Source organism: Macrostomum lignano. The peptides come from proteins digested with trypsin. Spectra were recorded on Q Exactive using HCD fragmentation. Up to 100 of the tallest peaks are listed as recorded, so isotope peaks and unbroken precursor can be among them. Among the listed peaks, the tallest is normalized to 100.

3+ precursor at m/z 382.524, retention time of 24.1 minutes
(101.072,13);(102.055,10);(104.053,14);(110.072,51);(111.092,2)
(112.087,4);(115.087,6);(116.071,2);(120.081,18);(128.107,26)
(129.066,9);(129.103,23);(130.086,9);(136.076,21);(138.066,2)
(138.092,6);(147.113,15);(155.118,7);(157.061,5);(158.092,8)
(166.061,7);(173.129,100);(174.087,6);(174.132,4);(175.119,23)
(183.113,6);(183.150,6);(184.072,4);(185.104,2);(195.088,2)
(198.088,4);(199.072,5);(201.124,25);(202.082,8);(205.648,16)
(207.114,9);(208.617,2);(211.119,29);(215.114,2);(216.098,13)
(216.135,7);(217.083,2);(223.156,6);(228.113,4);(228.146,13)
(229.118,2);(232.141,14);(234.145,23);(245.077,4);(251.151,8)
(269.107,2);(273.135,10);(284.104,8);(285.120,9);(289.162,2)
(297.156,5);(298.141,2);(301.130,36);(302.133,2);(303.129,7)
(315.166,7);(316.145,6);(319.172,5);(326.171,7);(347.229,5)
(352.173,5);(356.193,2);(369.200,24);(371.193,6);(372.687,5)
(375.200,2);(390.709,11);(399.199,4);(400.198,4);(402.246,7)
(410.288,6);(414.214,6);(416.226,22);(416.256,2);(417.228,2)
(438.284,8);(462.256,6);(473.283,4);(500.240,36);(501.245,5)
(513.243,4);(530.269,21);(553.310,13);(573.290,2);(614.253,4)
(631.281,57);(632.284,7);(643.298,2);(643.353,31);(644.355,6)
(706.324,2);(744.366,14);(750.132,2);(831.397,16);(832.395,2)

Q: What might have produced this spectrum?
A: VTNSLMMHGR (prob. 99%)

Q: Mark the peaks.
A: 173.129 is a2, 631.281 is y5, 110.072 is Imm-H, 500.240 is y4, 201.124 is b2, 369.200 is y3, 175.119 is y1, 831.397 is y7, 104.053 is Imm-M, 744.366 is y6, 232.141 is y2, 216.098 is internal-TN, 285.120 is internal-TNS-H2O, 202.082 is internal-NS, 158.092 is y1-NH3, 315.166 is b3, 632.284 is y5 isotope, 303.129 is internal-TNS, 183.113 is b2-H2O, 174.087 is internal-NS-CO, 316.145 is y5++, 352.173 is y3-NH3, 297.156 is b3-H2O, 372.687 is y6++, 501.245 is y4 isotope, 614.253 is y5-NH3, 174.132 is a2 isotope, 112.087 is Imm-R-NH3, 198.088 is internal-TN-H2O, 184.072 is internal-NS-H2O, 195.088 is internal-HG, 832.395 is y7 isotope, 298.141 is b3-NH3, 269.107 is internal-MH, 185.104 is y3++, 215.114 is y2-NH3
Another precursor seems to contribute: ARPLDEDLSK (3+), giving 147.113 is y1, 228.146 is b2, 234.145 is y2, 347.229 is y3, 438.284 is b4, 462.256 is y4, 553.310 is b5, 706.324 is y6